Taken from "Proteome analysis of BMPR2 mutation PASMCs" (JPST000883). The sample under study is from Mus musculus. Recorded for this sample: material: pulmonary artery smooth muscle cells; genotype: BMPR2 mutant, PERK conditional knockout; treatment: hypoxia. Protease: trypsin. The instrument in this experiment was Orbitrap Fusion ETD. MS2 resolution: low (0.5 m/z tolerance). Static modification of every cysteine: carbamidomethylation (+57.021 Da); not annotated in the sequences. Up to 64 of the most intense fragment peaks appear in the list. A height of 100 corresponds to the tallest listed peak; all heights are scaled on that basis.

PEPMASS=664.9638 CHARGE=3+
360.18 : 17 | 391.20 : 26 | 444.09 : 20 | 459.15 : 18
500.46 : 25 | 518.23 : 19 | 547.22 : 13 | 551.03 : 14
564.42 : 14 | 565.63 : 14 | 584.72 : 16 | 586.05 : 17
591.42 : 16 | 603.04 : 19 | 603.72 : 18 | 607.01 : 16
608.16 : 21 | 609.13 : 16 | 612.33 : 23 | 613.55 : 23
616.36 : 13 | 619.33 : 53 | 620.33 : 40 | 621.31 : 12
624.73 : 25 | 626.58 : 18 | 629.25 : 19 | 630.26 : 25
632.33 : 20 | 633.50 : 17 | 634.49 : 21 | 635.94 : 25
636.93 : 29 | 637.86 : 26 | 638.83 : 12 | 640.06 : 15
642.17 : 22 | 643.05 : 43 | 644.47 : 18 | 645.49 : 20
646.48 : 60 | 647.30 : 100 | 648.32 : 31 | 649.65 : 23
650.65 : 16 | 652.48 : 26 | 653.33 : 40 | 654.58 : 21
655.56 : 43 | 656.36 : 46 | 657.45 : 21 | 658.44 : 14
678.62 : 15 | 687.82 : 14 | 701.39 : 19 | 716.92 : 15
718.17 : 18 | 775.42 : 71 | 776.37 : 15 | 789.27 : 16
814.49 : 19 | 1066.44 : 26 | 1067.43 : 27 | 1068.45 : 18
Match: VADGTPCSPDTSSVCVQGR
Chance of being right: 0.90
PTMs: only the fixed ones
Theoretical neutral mass: 1991.8677 Da
Precursor mass error: +0.9 ppm
Explained intensity: 14%
Bonds covered: 5 of 18
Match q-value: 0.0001
Residues the ladder does not order: V1-T5, P6-C7, S8-V14, Q17-R19
Matched peaks: 360.18 is y3, 444.09 is b5, 459.15 is y4, 619.33 is y5, 687.82 is b14++, 701.39 is b7, 775.42 is y14++